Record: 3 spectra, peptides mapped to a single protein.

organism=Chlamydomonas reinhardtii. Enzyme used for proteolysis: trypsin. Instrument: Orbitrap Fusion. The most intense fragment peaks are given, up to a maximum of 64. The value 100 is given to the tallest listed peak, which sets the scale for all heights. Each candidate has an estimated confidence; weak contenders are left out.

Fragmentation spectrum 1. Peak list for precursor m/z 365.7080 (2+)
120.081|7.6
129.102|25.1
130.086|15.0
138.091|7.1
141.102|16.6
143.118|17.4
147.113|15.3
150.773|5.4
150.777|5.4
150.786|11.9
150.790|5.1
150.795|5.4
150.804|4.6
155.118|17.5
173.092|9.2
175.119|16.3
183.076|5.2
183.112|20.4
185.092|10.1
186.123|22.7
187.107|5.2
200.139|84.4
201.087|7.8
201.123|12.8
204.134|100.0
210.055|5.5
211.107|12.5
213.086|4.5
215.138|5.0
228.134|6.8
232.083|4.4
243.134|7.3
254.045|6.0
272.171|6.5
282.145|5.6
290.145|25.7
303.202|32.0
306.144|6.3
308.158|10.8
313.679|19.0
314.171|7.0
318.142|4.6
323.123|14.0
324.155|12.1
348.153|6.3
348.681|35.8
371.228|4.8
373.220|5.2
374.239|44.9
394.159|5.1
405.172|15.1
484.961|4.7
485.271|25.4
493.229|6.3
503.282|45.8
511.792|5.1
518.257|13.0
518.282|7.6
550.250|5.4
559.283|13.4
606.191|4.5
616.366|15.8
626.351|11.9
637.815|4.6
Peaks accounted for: [(204.13, "y2"), (200.14, "a2"), (503.28, "y5"), (374.24, "y4"), (303.20, "y3"), (485.27, "y5-H2O"), (129.10, "y1-H2O"), (186.12, "y2-H2O"), (616.37, "y6"), (147.11, "y1"), (130.09, "y1-NH3"), (211.11, "b2-NH3"), (173.09, "EA-CO internal"), (201.09, "EA internal"), (243.13, "LE internal"), (314.17, "LEA internal"), (228.13, "b2"), (183.08, "EA-H2O internal"), (187.11, "y2-NH3"), (215.14, "LE-CO internal")]
Putative IDs:
1. NLEAVGK	0.99

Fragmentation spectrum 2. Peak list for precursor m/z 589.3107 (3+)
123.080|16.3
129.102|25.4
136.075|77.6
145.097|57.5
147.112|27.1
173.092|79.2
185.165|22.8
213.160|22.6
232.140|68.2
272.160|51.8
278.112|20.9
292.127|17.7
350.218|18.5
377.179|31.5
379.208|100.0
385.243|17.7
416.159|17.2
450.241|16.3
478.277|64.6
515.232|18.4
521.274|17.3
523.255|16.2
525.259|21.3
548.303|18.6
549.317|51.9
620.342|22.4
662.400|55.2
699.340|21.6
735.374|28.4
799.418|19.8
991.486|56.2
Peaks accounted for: [(173.09, "b2"), (136.08, "immonium Y"), (145.10, "a2"), (991.49, "y10"), (272.16, "b3"), (735.37, "y7"), (147.11, "y1"), (129.10, "y1-H2O"), (185.17, "VL-CO internal"), (213.16, "VL internal"), (620.34, "y6"), (548.30, "b5"), (385.24, "b4"), (292.13, "YQ internal"), (521.27, "y5"), (450.24, "y4")]
Putative IDs:
1. TAVLYQVGAQDVAM[+15.9949]GVK	0.99

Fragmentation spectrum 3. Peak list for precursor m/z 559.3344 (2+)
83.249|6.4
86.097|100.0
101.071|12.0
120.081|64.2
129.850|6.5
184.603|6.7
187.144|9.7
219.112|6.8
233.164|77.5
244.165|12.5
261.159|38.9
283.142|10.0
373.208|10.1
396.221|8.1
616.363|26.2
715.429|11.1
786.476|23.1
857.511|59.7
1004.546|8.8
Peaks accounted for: [(86.10, "immonium L/I"), (233.16, "a2"), (120.08, "immonium F"), (857.51, "y9"), (261.16, "b2"), (616.36, "y6"), (786.48, "y8"), (244.17, "y2"), (715.43, "y7"), (373.21, "SIAT internal"), (219.11, "FA internal")]
Putative IDs:
1. IFAAVSIATPK	0.99

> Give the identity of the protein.
Coenzyme Q-binding protein COQ10 START domain-containing protein (CHLRE_02g107750v5, A0A2K3E2R1).

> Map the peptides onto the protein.
IFAAVSIATPK (59-69), TAVLYQVGAQDVAMGVK (101-117), NLEAVGK (251-257).

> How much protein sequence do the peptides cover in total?
35 of 273 amino acid residues (13%).